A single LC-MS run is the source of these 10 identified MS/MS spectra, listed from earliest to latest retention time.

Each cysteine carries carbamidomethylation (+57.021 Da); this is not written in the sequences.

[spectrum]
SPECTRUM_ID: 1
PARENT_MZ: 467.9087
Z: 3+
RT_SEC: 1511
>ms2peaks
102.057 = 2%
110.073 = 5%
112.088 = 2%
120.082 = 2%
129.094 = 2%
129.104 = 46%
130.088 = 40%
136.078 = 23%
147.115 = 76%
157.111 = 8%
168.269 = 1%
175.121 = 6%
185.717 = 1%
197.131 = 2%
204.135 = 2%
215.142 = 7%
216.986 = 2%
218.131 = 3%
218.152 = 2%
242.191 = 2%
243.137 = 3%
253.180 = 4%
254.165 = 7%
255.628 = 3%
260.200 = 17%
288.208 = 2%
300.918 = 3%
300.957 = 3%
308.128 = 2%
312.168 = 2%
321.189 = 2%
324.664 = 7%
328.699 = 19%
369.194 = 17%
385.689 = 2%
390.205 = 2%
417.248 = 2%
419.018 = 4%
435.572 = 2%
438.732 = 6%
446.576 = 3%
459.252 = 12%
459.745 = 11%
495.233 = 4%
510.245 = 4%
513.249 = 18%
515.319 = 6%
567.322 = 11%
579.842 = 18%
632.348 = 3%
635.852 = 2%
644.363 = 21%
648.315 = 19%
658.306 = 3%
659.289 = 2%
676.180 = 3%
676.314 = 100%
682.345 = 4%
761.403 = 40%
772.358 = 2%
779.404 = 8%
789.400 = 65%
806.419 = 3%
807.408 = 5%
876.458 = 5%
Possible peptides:
1. TRHDLM(ox)SQEIR (90%)
Labelled peaks:
102.057	Imm-E
110.073	Imm-H
112.088	Imm-R-NH3
157.111	y1-H2O
175.121	y1
255.628	b4++
288.208	y2
312.168	b5++
385.689	b6++
417.248	y3
446.576	precursor-CH4SO+++
495.233	y8-H2O++
510.245	b4
632.348	y5
Probable second peptide in the scan: RPDGSYIK [z=2] - y1 147.115, b2 254.165, y2 260.200, b3 369.194, b5 513.249, y5 567.322, b6 676.314, y6 682.345, y7 779.404, b7 789.400

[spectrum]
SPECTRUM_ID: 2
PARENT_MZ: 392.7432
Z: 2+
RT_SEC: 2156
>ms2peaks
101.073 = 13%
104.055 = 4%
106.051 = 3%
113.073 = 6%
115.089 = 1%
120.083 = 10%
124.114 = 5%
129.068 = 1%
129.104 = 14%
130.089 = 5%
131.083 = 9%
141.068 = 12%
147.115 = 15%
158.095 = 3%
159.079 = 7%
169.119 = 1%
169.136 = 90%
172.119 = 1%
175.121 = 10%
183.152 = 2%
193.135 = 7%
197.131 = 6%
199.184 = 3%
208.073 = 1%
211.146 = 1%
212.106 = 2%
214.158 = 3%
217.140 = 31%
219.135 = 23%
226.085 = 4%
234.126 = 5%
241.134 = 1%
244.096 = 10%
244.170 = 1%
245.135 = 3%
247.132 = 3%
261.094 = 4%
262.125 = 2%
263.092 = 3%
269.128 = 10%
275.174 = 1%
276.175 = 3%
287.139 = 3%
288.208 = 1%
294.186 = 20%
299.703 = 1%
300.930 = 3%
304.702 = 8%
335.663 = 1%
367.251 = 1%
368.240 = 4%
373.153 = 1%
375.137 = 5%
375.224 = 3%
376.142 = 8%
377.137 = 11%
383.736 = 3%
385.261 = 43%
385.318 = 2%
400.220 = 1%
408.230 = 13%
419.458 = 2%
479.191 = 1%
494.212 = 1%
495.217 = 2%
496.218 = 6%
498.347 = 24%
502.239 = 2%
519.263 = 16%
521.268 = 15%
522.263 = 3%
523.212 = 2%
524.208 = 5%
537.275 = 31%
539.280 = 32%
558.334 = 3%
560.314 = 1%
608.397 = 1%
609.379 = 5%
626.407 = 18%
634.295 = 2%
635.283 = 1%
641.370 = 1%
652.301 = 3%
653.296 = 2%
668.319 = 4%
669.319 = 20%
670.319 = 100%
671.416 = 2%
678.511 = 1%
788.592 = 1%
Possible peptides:
1. GTQLPIR (99%)
Labelled peaks:
101.073	Imm-Q
131.083	a2
141.068	b2-H2O
158.095	y1-NH3
159.079	b2
175.121	y1
269.128	b3-H2O
287.139	b3
288.208	y2
367.251	y3-H2O
383.736	precursor-H2O++
385.261	y3
400.220	b4
498.347	y4
609.379	y5-NH3
626.407	y5

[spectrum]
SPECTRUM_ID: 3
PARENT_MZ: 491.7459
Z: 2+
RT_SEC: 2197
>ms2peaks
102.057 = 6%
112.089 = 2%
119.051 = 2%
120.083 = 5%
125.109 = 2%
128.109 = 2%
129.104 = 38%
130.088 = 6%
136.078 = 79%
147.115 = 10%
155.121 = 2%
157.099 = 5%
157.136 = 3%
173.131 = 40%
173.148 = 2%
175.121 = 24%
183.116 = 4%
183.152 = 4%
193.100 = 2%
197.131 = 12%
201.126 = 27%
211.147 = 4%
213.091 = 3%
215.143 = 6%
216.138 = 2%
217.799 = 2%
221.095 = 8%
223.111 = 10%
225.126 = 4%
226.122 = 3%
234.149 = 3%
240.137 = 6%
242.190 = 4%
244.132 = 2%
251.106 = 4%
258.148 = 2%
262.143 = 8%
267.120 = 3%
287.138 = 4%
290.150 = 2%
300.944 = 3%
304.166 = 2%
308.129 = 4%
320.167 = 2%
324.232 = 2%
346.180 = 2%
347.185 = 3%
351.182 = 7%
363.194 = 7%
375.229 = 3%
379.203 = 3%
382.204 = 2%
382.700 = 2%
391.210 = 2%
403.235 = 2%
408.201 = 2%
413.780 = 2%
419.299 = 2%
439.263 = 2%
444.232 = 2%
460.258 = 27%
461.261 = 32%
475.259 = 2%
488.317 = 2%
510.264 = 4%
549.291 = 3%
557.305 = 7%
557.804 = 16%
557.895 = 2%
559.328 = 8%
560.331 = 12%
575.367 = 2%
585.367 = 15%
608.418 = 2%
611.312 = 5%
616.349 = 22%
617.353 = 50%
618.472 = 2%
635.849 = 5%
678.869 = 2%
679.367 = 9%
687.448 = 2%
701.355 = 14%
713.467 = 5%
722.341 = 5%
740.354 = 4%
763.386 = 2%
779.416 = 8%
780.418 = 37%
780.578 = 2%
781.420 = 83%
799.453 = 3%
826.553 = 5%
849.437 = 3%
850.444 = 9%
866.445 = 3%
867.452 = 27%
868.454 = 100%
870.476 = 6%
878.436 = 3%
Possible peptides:
1. ELETFTDK (90%)
Labelled peaks:
102.057	a1
120.083	Imm-F
129.104	y1-H2O
130.088	y1-NH3
147.115	y1
215.143	a2
225.126	b2-H2O
244.132	y2-H2O
262.143	y2
363.194	y3
510.264	y4
611.312	y5
722.341	y6-H2O
740.354	y6
Probable second peptide in the scan: GVIKPIIDK [z=2] - b2 157.099, y3 375.229, y4 488.317, y5 585.367, b6 608.418, y6 713.467, y7 826.553

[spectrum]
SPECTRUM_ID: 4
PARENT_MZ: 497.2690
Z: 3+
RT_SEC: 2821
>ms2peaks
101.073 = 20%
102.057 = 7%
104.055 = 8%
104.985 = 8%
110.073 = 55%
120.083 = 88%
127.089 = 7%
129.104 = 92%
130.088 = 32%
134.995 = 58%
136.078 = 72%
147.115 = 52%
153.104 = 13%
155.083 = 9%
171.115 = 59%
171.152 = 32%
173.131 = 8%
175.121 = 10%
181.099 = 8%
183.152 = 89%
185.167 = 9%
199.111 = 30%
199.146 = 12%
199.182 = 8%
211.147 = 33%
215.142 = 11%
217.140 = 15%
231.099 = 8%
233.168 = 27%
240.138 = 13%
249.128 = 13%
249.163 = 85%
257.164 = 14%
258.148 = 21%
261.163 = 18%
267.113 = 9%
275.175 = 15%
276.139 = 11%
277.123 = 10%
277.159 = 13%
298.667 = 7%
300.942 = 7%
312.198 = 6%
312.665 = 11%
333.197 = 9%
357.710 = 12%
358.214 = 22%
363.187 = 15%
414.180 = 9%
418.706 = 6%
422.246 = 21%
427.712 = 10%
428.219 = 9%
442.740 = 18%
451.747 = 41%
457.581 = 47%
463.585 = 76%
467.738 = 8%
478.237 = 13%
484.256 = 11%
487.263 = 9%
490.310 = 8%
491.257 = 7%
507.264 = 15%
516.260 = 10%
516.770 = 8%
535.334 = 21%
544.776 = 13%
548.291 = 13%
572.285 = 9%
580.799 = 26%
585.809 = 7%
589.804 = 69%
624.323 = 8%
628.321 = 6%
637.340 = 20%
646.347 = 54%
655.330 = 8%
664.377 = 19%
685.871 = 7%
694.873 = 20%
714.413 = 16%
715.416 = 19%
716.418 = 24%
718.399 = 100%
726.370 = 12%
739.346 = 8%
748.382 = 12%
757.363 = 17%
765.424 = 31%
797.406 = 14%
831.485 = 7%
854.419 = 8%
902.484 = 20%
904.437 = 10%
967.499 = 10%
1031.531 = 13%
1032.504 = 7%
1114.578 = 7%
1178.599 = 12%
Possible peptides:
1. TPIFEHTELFQK (99%)
Labelled peaks:
101.073	Imm-Q
102.057	Imm-E
110.073	Imm-H
120.083	Imm-F
129.104	y1-H2O
130.088	y1-NH3
147.115	y1
171.115	a2
181.099	b2-H2O
199.111	b2
257.164	y2-H2O
258.148	y2-NH3
275.175	y2
312.198	b3
363.187	b6++
414.180	internal FEH
422.246	y3
442.740	y7-H2O++
451.747	y7++
463.585	y11+++
478.237	b8++
487.263	internal PIFE
491.257	internal TELF
507.264	y8-H2O++
535.334	y4
580.799	y9-H2O++
589.804	y9++
624.323	internal PIFEH
637.340	y10-H2O++
646.347	y10++
664.377	y5
685.871	y11-H2O++
694.873	y11++
765.424	y6
902.484	y7
1031.531	y8
1178.599	y9

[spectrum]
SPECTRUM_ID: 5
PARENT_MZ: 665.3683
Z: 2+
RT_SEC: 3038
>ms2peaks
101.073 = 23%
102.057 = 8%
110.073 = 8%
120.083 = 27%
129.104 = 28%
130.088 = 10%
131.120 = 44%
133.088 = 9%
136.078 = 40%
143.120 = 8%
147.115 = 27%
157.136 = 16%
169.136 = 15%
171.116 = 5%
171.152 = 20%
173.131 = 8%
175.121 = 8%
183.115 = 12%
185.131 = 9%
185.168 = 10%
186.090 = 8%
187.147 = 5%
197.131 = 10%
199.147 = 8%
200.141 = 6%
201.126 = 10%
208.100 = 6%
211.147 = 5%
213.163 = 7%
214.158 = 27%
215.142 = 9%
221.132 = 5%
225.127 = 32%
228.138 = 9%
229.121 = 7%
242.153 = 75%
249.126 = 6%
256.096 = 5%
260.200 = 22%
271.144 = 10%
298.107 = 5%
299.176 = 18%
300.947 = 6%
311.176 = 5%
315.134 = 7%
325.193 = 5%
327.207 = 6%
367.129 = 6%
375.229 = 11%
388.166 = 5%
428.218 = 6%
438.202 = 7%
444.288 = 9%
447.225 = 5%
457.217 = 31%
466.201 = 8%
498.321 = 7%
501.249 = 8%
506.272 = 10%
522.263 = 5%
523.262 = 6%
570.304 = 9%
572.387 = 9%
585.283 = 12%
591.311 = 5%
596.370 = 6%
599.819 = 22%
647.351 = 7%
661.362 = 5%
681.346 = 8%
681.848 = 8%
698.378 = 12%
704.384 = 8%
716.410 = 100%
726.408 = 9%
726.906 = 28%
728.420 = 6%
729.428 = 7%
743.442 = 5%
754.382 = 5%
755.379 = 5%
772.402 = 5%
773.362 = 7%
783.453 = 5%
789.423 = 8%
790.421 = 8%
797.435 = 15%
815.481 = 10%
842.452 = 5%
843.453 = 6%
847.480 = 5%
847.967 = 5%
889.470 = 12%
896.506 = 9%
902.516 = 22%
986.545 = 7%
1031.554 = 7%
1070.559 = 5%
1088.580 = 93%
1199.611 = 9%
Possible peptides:
1. IQGESVPLMDIK (99%)
Labelled peaks:
101.073	Imm-Q
102.057	Imm-E
129.104	y1-H2O
130.088	y1-NH3
147.115	y1
214.158	a2
225.127	b2-NH3
242.153	b2
260.200	y2
299.176	b3
315.134	internal QGE
375.229	y3
428.218	b4
457.217	internal PLMD
506.272	y4
570.304	internal PLMDI
599.819	y11-H2O++
716.410	y6
815.481	y7
902.516	y8
1031.554	y9
1088.580	y10
1199.611	y11-NH3
Probable second peptide in the scan: SYHLVIEYPVQTINGEK [z=3] - b3 388.166, y4 447.225, b4 501.249, y6 661.362, y7 789.423, b7 842.452

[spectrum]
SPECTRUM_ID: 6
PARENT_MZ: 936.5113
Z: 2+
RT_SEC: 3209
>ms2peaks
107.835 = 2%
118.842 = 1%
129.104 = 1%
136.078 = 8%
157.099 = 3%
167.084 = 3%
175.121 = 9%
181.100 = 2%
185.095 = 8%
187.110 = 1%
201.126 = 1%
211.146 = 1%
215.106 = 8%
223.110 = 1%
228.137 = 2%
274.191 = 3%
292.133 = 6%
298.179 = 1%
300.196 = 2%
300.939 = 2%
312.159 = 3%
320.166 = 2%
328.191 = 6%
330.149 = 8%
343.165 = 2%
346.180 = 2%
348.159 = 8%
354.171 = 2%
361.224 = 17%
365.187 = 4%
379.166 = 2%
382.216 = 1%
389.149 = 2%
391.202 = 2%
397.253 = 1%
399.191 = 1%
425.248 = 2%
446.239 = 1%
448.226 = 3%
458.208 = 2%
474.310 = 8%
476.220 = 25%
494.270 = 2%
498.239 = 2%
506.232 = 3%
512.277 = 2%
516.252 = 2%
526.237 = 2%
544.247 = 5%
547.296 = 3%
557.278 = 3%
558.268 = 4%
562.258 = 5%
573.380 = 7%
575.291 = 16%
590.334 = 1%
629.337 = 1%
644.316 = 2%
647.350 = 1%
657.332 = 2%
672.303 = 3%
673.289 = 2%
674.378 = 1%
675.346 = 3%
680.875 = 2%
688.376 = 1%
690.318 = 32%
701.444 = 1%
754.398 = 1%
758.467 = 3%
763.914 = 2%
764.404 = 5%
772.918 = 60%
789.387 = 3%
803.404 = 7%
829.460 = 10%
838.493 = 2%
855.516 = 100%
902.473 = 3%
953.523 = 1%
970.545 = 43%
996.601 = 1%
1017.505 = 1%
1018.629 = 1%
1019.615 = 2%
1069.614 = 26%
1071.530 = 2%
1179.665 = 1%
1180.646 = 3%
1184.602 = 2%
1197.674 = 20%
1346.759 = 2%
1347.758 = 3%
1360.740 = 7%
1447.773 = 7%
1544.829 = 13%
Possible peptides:
1. VDIPSYQVDPGQVISVR (99%)
Labelled peaks:
136.078	Imm-Y
157.099	internal PS-CO
167.084	internal PS-H2O
175.121	y1
185.095	internal PS
187.110	a2
201.126	internal IS
211.146	internal IP
215.106	b2
228.137	internal QV
274.191	y2
292.133	internal YQ
298.179	internal IPS
300.196	a3
312.159	internal VDP
328.191	b3
330.149	internal PSY-H2O
343.165	internal QVD
348.159	internal PSY
361.224	y3
379.166	internal SYQ
382.216	internal PGQV
391.202	internal YQV
397.253	a4
425.248	b4
474.310	y4
476.220	internal PSYQ
494.270	b5-H2O
506.232	internal YQVD
512.277	b5
573.380	y5
575.291	internal PSYQV
590.334	y11-H2O++
647.350	a6
657.332	b6-H2O
675.346	b6
680.875	y12++
690.318	internal PSYQVD
701.444	y6
758.467	y7
763.914	y14-H2O++
764.404	y14-NH3++
772.918	y14++
803.404	b7
829.460	y15++
838.493	y8-NH3
855.516	y8
902.473	b8
953.523	y9-NH3
970.545	y9
1017.505	b9
1069.614	y10
1179.665	y11-H2O
1180.646	y11-NH3
1197.674	y11
1360.740	y12
1447.773	y13
1544.829	y14

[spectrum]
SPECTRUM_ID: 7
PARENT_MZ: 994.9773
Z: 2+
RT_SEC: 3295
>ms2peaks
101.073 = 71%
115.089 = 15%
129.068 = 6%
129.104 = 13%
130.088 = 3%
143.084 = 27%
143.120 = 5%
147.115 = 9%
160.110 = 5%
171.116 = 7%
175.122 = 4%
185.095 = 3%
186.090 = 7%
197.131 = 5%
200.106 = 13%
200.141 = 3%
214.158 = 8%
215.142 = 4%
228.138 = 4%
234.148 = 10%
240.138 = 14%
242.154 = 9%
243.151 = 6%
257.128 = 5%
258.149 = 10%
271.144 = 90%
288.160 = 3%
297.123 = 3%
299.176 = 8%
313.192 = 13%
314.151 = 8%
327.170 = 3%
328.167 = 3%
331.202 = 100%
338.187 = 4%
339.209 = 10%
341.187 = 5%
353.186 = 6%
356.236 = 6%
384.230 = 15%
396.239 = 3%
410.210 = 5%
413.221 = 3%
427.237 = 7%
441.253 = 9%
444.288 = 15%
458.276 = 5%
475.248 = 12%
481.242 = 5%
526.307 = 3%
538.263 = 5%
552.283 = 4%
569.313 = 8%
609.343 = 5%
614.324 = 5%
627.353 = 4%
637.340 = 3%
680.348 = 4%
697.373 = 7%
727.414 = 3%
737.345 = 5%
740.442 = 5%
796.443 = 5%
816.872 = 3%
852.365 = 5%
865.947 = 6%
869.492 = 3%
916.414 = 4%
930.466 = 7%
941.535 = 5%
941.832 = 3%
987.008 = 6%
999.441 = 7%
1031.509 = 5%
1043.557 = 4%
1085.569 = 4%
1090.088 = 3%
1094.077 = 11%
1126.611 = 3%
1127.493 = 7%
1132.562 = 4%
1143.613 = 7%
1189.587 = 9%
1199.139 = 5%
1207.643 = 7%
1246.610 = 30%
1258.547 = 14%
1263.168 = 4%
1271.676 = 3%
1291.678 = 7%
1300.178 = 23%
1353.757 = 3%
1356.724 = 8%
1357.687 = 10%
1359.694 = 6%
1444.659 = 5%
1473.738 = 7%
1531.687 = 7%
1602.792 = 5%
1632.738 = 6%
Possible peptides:
1. GISVTSSVMQFDFDHYR (90%)
Labelled peaks:
101.073	Imm-Q
143.120	a2
171.116	b2
175.122	y1
240.138	b3-H2O
258.149	b3
338.187	y2
339.209	b4-H2O
475.248	y3
614.324	b7-H2O
737.345	y5
816.872	y13++
999.441	y7
1258.547	y9
1444.659	y11
1531.687	y12
1632.738	y13

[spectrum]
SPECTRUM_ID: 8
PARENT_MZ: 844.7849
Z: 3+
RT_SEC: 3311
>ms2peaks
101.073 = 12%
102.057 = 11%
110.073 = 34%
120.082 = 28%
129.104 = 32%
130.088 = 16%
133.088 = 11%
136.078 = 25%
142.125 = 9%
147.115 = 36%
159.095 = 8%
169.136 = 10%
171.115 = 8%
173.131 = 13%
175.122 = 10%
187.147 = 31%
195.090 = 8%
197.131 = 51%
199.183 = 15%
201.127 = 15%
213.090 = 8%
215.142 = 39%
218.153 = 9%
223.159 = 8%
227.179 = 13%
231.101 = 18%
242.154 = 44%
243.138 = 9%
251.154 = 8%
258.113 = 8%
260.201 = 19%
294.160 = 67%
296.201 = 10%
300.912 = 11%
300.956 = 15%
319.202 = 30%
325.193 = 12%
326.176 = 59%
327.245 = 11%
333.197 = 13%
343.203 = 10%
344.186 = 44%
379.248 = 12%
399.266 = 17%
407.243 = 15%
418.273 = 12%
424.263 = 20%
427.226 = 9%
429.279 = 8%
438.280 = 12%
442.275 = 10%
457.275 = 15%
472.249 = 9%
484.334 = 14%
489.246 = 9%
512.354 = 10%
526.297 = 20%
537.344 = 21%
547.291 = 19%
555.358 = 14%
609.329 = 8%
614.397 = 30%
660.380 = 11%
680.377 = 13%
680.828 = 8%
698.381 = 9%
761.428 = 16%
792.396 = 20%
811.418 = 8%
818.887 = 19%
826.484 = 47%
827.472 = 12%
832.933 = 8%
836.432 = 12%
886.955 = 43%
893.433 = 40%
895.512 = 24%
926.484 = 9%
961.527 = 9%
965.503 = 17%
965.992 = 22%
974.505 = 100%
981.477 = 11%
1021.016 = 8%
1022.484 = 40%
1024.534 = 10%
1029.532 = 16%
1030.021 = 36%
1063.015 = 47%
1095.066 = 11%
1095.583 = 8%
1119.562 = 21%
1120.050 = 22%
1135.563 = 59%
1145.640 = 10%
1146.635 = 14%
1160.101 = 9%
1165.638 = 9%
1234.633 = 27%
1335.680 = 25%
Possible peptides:
1. ITEIQPWFNHTYQLTLTNNAK (90%)
Labelled peaks:
101.073	Imm-Q
102.057	Imm-E
110.073	Imm-H
120.082	Imm-F
129.104	y1-H2O
130.088	y1-NH3
136.078	Imm-Y
147.115	y1
159.095	Imm-W
187.147	a2
197.131	b2-H2O
201.127	y2-NH3
215.142	b2
218.153	y2
325.193	internal QLT-H2O
326.176	b3-H2O
343.203	internal QLT
344.186	b3
429.279	a4
457.275	b4
472.249	internal TEIQ
547.291	y5
660.380	y6
761.428	y7
832.933	y14++
965.503	y16-H2O++
965.992	y16-NH3++
974.505	y16++
1029.532	y17-H2O++
1030.021	y17-NH3++
1095.066	y18++
1165.638	y10

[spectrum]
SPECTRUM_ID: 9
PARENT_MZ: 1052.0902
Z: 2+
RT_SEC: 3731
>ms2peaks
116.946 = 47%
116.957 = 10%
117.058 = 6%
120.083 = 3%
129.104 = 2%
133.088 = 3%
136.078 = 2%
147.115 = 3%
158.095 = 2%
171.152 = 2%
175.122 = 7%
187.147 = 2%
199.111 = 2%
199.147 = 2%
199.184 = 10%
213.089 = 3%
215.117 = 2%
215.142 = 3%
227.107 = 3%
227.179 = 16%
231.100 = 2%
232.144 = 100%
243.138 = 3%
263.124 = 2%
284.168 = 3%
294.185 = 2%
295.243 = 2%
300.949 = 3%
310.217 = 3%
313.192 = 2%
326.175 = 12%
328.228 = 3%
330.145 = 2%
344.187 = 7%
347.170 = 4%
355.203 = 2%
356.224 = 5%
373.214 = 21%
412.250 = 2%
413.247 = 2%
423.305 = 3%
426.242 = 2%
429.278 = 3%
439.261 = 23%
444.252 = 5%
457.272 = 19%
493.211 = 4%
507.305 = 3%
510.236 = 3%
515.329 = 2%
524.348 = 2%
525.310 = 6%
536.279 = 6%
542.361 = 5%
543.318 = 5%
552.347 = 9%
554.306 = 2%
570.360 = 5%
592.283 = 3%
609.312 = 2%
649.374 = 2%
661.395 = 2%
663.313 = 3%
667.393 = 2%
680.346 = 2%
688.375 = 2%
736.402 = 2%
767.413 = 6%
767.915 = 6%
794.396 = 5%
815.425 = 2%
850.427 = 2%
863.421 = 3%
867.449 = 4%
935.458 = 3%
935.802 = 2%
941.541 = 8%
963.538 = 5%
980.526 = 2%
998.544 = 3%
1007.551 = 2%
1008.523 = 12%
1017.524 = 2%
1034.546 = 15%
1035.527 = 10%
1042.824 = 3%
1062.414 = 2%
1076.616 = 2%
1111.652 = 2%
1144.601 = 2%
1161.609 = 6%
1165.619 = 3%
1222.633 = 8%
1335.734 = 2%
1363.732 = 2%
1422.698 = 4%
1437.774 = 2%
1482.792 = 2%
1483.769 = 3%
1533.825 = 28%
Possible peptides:
1. IIETLPTLGGQLSMLYPEK (99%)
Labelled peaks:
129.104	y1-H2O
136.078	Imm-Y
147.115	y1
199.184	a2
227.179	b2
326.175	internal IET-H2O
328.228	a3
344.187	internal IET
355.203	y3-H2O
356.224	b3
373.214	y3
413.247	internal TLPT
426.242	internal PTLGG
429.278	a4
439.261	b4-H2O
457.272	b4
536.279	y4
542.361	a5
552.347	b5-H2O
554.306	internal PTLGGQ
570.360	b5
767.413	y14++
767.915	y14++ 13C
867.449	y7
980.526	y8
1165.619	y10
1222.633	y11
1437.774	b14-NH3
1533.825	y14

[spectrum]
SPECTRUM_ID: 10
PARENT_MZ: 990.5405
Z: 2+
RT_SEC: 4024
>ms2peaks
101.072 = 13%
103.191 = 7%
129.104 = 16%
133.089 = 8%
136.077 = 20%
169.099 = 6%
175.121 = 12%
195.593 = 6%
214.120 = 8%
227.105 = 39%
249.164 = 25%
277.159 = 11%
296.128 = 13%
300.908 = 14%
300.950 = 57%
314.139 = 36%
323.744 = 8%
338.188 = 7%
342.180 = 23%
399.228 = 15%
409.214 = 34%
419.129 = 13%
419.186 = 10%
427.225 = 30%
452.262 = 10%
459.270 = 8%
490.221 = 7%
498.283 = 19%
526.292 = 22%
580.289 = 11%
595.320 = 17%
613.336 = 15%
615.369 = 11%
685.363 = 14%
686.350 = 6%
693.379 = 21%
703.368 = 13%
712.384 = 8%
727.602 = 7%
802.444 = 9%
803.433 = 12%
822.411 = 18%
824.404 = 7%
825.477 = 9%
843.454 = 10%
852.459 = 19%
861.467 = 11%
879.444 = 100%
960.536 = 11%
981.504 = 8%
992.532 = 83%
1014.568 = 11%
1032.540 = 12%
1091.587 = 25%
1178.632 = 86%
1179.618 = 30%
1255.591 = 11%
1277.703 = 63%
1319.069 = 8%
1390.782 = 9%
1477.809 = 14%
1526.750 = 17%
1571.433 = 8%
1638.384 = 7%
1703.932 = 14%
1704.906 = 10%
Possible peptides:
1. YLPESIVSVIGEIQNYR (99%)
Labelled peaks:
101.072	Imm-Q
136.077	Imm-Y
175.121	y1
227.105	internal PE
249.164	a2
277.159	b2
296.128	internal PES-H2O
314.139	internal PES
338.188	y2
399.228	internal VIGE
427.225	internal LPES
526.292	internal PESIV
580.289	y4
685.363	b6-H2O
693.379	y5
703.368	b6
802.444	b7
822.411	y6
843.454	y15-H2O++
852.459	y15++
879.444	y7
992.532	y8
1091.587	y9
1178.632	y10
1277.703	y11
1390.782	y12
1477.809	y13
1703.932	y15

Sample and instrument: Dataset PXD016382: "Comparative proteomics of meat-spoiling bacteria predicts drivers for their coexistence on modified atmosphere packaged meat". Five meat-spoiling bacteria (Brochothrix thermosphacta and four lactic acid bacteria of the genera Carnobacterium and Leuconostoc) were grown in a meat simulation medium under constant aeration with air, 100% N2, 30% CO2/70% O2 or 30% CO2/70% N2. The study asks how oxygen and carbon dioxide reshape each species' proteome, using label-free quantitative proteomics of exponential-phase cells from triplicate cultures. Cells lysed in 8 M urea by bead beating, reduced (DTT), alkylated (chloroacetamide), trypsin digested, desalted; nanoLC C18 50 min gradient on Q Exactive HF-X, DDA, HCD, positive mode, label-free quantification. Conditions of this sample: material: bacterial cells; medium: meat simulation medium; time: exponential growth phase. Digestion enzyme: trypsin. The measurements used Q Exactive HF-X as the mass spectrometer and HCD for fragmentation.